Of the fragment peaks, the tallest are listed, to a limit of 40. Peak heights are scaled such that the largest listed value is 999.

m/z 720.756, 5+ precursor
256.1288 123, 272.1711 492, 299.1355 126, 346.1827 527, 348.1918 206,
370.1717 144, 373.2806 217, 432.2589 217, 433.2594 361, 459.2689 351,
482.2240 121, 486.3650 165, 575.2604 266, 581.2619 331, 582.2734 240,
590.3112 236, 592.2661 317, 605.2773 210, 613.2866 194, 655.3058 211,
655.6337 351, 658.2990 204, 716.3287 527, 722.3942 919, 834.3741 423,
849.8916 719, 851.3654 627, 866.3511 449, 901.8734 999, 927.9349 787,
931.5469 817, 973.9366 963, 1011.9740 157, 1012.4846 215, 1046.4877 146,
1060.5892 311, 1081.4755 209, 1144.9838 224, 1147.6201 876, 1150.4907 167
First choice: DSDPHHHLAAPHQPNSLPASNTQSEGSDSVILLK, fairly confident
Modifications: none
Chemical formula: C153H239N47O54
Matched intensity: 32%
Cleavages seen: 10 of 33
Source protein: Sentrin-specific protease 1 (Senp1, P59110)
Organism: Mus musculus
Neutral mass: 3598.744 Da
Residues the ladder does not order: D1-A10, P11-H12, Q13-S16, P18-A19, S20-Q23, G26-V30, L32-K34
Matched peaks: 1147.6201 [y11] | 931.5469 [y9] | 927.9349 [b17++] | 581.2619 [b16+++] | 1060.5892 [y10] | 373.2806 [y3] | 1012.4846 [b19++ iso1] | 1081.4755 [b10] | 658.2990 [b12++] | 486.3650 [y4] | 1011.9740 [b19++] | 1046.4877 [b20-H2O++] | 370.1717 [internal PASN] | 299.1355 [internal PNS] | 256.1288 [internal PAS]
Probably mixed in: LTDTSKDDENHEESEALQEDMLGNR, charge 4, m/z 719.82; its peaks: 346.1827 [y3] | 459.2689 [y4] | 590.3112 [y5] | 834.3741 [y7]

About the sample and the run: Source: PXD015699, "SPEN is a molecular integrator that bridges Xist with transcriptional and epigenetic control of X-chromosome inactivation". Derived from Mus musculus. The sample: material: nuclear extract; extract: GFP-trap immunoprecipitate. The digesting enzyme was trypsin. Spectra from Q Exactive HF-X, fragmentation method HCD.